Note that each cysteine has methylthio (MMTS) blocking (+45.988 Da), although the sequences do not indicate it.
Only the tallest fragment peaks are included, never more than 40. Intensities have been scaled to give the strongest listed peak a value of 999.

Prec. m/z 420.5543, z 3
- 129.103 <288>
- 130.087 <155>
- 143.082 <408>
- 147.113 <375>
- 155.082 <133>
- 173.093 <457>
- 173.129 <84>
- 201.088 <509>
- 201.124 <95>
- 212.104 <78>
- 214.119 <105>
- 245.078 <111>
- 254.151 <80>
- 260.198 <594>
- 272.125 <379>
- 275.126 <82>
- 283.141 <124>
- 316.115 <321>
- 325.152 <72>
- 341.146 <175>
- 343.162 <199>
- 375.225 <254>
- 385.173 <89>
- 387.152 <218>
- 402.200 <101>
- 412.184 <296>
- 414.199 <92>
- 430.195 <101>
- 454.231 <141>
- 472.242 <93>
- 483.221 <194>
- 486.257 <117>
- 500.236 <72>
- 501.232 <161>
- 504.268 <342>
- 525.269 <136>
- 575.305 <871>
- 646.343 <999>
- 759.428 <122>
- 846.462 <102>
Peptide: AEAAASLAAEDLK (confidence 99%)
Formula: C53H90N14O21 | Monoisotopic mass: 1258.6405 Da | Precursor mass error: +0.5 ppm | Intensity explained: 82% | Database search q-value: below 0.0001 | Precursor neutral mass: 1258.641 Da
Labelled peaks: y6 = 646.34, y5 = 575.31, y2 = 260.20, b2 = 201.09, a2 = 173.09, internal-AA = 143.08, b3 = 272.13, y1 = 147.11, y4 = 504.27, internal-AED = 316.12, y1-H2O = 129.10, y3 = 375.23, internal-AAED = 387.15, b4 = 343.16, b6-H2O = 483.22, b6 = 501.23, y1-NH3 = 130.09, y7 = 759.43, y4-H2O = 486.26, internal-ED = 245.08, internal-AAA = 214.12, y8 = 846.46, internal-SL = 201.12, b5 = 414.20, internal-SL-CO = 173.13, b4-H2O = 325.15

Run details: Biological source: Arabidopsis thaliana. Experimental condition: strain: Col-0; material: seedlings, 7-day-old; extract: streptavidin pull-down of biotinylated proteins, on-bead trypsin digest. The proteins were cleaved with trypsin. Precursors were fragmented using HCD; instrument: Orbitrap Exploris 480.